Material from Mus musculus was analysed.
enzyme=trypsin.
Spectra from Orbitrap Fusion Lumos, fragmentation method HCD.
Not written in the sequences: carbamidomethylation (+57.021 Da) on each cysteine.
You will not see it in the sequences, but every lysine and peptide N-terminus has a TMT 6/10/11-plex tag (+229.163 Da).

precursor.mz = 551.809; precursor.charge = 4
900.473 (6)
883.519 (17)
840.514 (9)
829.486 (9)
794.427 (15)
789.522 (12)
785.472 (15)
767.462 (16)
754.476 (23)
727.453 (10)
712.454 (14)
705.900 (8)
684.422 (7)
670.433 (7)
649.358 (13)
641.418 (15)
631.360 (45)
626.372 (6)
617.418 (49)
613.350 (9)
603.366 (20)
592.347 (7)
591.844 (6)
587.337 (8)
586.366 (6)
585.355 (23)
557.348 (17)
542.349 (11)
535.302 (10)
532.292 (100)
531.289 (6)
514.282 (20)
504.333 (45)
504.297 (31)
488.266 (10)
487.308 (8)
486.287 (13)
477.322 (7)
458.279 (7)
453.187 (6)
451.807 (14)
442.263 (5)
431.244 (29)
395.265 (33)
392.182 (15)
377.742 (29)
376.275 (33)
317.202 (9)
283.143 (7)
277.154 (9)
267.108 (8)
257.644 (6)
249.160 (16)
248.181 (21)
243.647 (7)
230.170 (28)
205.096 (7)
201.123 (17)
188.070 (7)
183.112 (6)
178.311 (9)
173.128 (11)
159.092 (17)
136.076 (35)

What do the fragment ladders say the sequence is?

The precursor at m/z 551.809, charge 4+, has a neutral mass of 2203.207 Da.

In the y series, reading runs from the C-terminus and begins at water plus a proton (19.018):
y1 376.275: +357.257 = K(+229.16)
y2 504.333: +128.058 = Q
y3 617.418: +113.085 = L/I
y4 754.476: +137.058 = H
y5 883.519: +129.043 = E
How far from the last y ion to MH+? 1320.70 = an unresolved gap

b ions, from the N-terminus, starting at a proton (1.007):
b1 317.202: +316.195 = S with the terminal +229.16
b2 431.244: +114.042 = N
b3 532.292: +101.048 = T
b4 631.360: +99.068 = V
b5 794.427: +163.067 = Y

The complement of y 883.519 lies 527.28 from b 794.427: an unresolved gap

These singly charged ions give only part of the sequence: SNTVY<gap 527.28>EHLQK. I and L are not distinguished.

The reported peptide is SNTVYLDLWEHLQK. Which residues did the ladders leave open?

Gap 527.28 -> LDLW (527.274)
Peptide mass: 2203.204 Da (calculated).

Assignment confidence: 0.99
Identified fragments:
* 532.292 = b3
* 617.418 = y3
* 631.360 = b4
* 504.333 = y2
* 136.076 = immonium Y
* 376.275 = y1
* 504.297 = a3
* 377.742 = y4(2+)
* 431.244 = b2
* 230.170 = cleaved tag
* 754.476 = y4
* 514.282 = b3-18
* 603.366 = a4
* 159.092 = immonium W
* 201.123 = internal TV
* 883.519 = y5
* 249.160 = internal YL-28
* 794.427 = b5
* 392.182 = internal YLD
* 649.358 = y8(2+)
* 173.128 = internal TV-28
* 535.302 = y6(2+)
* 613.350 = b4-18
* 317.202 = b1
* 277.154 = internal YL
* 487.308 = y2-17
* 267.108 = internal EH
* 705.900 = y9(2+)
* 592.347 = y7(2+)+i
* 183.112 = internal TV-18
* 453.187 = internal WEH
* 591.844 = y7(2+)
* 442.263 = y5(2+)